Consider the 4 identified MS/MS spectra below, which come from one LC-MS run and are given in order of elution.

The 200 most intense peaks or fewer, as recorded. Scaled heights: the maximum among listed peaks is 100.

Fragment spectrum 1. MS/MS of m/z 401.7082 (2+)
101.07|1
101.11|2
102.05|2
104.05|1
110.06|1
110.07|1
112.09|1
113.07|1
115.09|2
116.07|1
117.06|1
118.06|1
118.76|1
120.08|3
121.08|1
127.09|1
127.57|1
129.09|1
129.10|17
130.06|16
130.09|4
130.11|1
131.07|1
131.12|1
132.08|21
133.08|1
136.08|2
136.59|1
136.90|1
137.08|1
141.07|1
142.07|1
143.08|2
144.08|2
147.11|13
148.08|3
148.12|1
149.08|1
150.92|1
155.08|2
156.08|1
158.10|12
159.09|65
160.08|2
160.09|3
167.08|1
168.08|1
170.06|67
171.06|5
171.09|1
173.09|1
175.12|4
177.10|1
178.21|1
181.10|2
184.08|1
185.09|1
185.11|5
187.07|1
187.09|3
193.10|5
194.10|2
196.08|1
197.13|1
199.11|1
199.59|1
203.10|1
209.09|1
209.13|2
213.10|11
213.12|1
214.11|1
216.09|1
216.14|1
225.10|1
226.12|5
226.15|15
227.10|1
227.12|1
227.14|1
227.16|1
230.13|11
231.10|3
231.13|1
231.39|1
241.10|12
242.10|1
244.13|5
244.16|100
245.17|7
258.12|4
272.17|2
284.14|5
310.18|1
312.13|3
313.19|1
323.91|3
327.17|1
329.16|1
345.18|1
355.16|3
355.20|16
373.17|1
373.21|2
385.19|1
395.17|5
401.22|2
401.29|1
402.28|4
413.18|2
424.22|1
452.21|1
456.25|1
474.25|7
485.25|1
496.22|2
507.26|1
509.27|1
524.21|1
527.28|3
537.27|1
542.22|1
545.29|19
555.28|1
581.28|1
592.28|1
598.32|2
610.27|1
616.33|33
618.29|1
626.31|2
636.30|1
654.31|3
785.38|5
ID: WAATEPK [very strong]
Peak identities: immonium K = 101.11; immonium E = 102.05; int(AA-CO) = 115.09; y1-H2O = 129.10; y1-NH3 = 130.09; y1-H2O 13C = 130.11; int(AA) = 143.08; y1 = 147.11; y1 13C = 148.12; int(AT-H2O) = 155.08; immonium W = 159.09; immonium W 13C = 160.09; int(AT) = 173.09; int(TE-CO) = 203.10; y2-H2O = 226.15; y2-NH3 = 227.14; a2 = 230.13; int(TE) = 231.10; a2 13C = 231.13; y2 = 244.16; y2 13C = 245.17; b2 = 258.12; b3 = 329.16; y3-H2O = 355.20; y3 = 373.21; y4-H2O = 456.25; y4 = 474.25; y5-H2O = 527.28; y5 = 545.29; y6-H2O = 598.32; y6 = 616.33

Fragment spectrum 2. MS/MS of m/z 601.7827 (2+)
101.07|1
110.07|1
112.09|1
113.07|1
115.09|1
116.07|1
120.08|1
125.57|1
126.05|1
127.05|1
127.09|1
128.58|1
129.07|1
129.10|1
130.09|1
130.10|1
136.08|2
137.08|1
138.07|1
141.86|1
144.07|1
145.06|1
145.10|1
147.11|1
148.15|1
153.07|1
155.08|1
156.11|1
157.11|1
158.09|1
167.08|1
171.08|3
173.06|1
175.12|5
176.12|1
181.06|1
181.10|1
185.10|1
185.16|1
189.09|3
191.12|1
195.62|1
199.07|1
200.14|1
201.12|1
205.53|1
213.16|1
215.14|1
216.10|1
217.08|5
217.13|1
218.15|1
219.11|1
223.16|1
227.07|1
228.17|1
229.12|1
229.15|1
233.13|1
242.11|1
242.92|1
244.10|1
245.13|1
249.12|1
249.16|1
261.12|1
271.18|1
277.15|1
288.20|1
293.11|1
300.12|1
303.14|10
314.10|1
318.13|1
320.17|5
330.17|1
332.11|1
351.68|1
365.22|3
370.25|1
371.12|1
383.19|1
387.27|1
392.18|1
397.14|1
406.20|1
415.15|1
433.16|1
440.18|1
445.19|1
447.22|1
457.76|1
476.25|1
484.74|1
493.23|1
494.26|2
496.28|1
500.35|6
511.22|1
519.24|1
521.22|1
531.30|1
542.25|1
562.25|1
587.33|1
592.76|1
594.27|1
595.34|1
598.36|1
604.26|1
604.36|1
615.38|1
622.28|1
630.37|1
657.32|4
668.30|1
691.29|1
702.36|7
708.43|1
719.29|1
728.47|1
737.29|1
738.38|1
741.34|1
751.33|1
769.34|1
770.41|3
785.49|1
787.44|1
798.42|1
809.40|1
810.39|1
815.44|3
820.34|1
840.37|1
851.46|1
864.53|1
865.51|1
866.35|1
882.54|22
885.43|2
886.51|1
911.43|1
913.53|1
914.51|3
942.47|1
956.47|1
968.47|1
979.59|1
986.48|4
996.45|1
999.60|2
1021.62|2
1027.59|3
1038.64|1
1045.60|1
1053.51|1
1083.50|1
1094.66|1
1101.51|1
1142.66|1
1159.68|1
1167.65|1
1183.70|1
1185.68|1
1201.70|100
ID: TDTDLYEFAK [strong]
Peak identities: immonium F = 120.08; y1-H2O = 129.10; y1-NH3 = 130.09; immonium Y = 136.08; immonium Y 13C = 137.08; y1 = 147.11; a2 = 189.09; b2-H2O = 199.07; y2-H2O = 200.14; y2-NH3 = 201.12; b2 = 217.08; y2 = 218.15; b3-H2O = 300.12; b3 = 318.13; y3 = 365.22; b4-H2O = 415.15; b4 = 433.16; y4-H2O = 476.25; y8-H2O 2+ = 484.74; y4 = 494.26; y9-H2O 2+ = 542.25; y5 = 657.32; b6-H2O = 691.29; y6 = 770.41; y7 = 885.43; y8-H2O = 968.47; y8 = 986.48; y9-H2O = 1083.50; y9 = 1101.51

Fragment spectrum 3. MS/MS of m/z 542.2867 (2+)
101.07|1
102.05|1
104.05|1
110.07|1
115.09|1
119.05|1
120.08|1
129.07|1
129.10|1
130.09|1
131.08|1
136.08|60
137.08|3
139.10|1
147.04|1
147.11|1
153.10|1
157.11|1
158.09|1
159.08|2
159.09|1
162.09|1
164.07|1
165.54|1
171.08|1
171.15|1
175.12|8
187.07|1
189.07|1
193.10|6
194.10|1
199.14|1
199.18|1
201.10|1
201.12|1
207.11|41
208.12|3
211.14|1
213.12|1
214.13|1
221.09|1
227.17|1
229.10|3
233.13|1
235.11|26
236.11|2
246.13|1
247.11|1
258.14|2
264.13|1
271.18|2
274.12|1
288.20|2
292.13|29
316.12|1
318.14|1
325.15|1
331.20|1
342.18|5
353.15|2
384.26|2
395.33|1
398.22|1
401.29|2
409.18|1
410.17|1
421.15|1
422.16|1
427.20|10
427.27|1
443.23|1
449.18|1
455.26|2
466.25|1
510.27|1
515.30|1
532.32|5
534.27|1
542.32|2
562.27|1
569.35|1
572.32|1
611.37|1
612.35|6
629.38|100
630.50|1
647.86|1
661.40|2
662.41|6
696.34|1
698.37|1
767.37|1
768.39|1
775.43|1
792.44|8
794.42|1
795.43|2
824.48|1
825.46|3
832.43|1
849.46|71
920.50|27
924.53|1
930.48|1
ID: YAGYPMLIR [very strong]
Peak identities: int(AG-CO) = 101.07; immonium M = 104.05; int(AG) = 129.07; immonium Y = 136.08; immonium Y 13C = 137.08; y1-H2O = 157.11; y1-NH3 = 158.09; y1 = 175.12; int(GY-CO) = 193.10; int(GY-CO) 13C = 194.10; int(LI-CO) = 199.18; int(PM-CO) = 201.10; a2 = 207.11; a2 13C = 208.12; int(GY) = 221.09; int(LI) = 227.17; int(PM) = 229.10; b2 = 235.11; b2 13C = 236.11; a3 = 264.13; y2-NH3 = 271.18; b3-H2O = 274.12; y2 = 288.20; b3 = 292.13; int(GYP) = 318.14; int(PML) = 342.18; y3-NH3 = 384.26; y3 = 401.29; int(GYPM) = 449.18; int(PMLI) = 455.26; y4-NH3 = 515.30; y4 = 532.32; y5-NH3 = 612.35; y5 = 629.38; y6 = 792.44; y7-NH3 = 832.43; y7 = 849.46; y8 = 920.50

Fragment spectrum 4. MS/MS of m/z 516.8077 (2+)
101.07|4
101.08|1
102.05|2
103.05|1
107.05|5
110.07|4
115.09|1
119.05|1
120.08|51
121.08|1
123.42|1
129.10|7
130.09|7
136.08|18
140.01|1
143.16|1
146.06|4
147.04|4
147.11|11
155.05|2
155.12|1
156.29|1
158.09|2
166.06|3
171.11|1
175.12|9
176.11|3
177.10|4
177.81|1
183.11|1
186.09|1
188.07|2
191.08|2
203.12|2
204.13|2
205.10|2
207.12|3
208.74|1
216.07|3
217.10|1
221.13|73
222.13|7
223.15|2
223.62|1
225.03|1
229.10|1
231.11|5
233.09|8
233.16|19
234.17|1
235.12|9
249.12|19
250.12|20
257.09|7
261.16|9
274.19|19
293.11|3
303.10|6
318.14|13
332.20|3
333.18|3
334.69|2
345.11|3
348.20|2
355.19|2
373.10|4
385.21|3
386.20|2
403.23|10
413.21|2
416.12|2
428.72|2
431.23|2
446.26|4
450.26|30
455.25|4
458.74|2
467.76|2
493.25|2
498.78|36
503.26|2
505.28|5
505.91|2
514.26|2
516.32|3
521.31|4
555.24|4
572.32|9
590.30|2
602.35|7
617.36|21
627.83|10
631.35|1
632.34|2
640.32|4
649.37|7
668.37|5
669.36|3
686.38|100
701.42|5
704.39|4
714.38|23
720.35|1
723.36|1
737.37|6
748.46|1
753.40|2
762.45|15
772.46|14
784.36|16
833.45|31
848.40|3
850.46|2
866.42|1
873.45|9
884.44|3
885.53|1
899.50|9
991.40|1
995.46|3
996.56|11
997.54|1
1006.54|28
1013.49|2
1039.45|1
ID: FLAVGVLEGK [very strong]
Peak identities: immonium E = 102.05; immonium F = 120.08; immonium F 13C = 121.08; y1-H2O = 129.10; y1-NH3 = 130.09; y1 = 147.11; y2 = 204.13; a2 = 233.16; a2 13C = 234.17; b2 = 261.16; b3 = 332.20; y3 = 333.18; y4 = 446.26; y6 = 602.35; y7 = 701.42; y8 = 772.46; y9 = 885.53

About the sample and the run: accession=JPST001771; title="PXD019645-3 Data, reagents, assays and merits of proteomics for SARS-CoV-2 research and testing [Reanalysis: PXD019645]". Recorded for this sample: material: cells. The protease here was trypsin. These spectra were measured on Orbitrap Fusion Lumos.